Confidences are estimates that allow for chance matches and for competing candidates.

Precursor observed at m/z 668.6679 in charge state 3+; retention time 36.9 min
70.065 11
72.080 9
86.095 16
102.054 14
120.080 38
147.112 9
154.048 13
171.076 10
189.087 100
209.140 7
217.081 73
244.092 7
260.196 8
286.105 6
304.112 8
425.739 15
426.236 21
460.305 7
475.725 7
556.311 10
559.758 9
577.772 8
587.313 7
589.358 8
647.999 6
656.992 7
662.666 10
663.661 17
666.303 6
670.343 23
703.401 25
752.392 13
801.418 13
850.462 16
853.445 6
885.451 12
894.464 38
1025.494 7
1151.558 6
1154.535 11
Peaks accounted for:
* 72.080 = immonium V
* 86.095 = immonium L/I
* 102.054 = immonium E
* 120.080 = immonium F
* 147.112 = y1+
* 189.087 = a2+
* 217.081 = b2+
* 244.092 = int NE
* 260.196 = y2+
* 286.105 = b3-H2O+
* 304.112 = b3+
* 425.739 = y7++
* 460.305 = y4+
* 475.725 = b9-H2O++
* 577.772 = b11++
* 589.358 = y5+
* 662.666 = prec-H2O+++
* 703.401 = y6+
* 752.392 = b7+
* 801.418 = y14++
* 850.462 = y7+
* 853.445 = b8+
* 885.451 = y16-H2O++
* 894.464 = y16++
* 1025.494 = b10+
* 1151.558 = y10+
* 1154.535 = b11+
ID: SESVLHVTDGEFNETVLK, 99%
Monoisotopic mass: 2002.9848 Da; Precursor error: -1.4 ppm; Cleavages seen: 12 of 17

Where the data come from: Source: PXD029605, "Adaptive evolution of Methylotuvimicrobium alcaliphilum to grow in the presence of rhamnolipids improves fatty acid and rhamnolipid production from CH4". This sample is of Methylotuvimicrobium alcaliphilum 20Z origin. Batch cultures in 10 ml Pi medium (3% NaCl) under methane:air at 30°C; cells harvested at 24 and 48 h, stored at −80°C; whole-proteome digestion and LC-MS/MS per published protocol; label-free NSAF quantification. Experimental condition: material: cells; medium: Pi medium with methane. Protease used: trypsin. Instrument used: 6550 iFunnel Q-TOF LC/MS.